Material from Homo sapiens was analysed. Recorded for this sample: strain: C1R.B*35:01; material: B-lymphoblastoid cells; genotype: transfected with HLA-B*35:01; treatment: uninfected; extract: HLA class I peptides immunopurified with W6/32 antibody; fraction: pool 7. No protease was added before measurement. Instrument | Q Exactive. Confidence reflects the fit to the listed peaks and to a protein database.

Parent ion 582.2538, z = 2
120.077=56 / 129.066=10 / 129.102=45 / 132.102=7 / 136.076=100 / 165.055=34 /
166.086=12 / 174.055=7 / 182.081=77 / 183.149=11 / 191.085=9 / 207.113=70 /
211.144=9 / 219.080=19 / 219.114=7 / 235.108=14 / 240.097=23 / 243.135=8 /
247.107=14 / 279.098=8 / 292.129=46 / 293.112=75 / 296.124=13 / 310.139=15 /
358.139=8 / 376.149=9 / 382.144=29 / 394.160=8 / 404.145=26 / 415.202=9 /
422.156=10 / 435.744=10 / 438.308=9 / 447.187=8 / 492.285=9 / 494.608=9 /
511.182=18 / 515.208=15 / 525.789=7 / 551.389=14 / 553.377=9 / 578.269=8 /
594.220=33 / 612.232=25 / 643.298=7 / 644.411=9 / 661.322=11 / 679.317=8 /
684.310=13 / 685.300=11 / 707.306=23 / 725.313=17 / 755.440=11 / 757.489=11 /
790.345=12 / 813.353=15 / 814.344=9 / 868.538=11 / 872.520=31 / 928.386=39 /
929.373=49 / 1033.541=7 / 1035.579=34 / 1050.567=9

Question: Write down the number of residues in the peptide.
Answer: Peptide length = 9 residues.

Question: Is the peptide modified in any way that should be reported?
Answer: Yes. To report: oxidation on M1.

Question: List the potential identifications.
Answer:
1. M(+15.99)AYETLEQY [confident, 99%]

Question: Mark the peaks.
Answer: 182.081 is y1 | 310.139 is y2 | 219.080 is b2 | 382.144 is b3 | 511.182 is b4 | 612.232 is b5 | 725.313 is b6 | 292.129 is y2-H2O | 293.112 is y2-NH3 | 422.156 is y3-NH3 | 928.386 is y7-NH3 | 447.187 is b4-CH4SO | 594.220 is b5-H2O | 661.322 is b6-CH4SO | 707.306 is b6-H2O | 191.085 is a2 | 376.149 is internal-YET-H2O | 394.160 is internal-YET | 136.076 is imm(Y)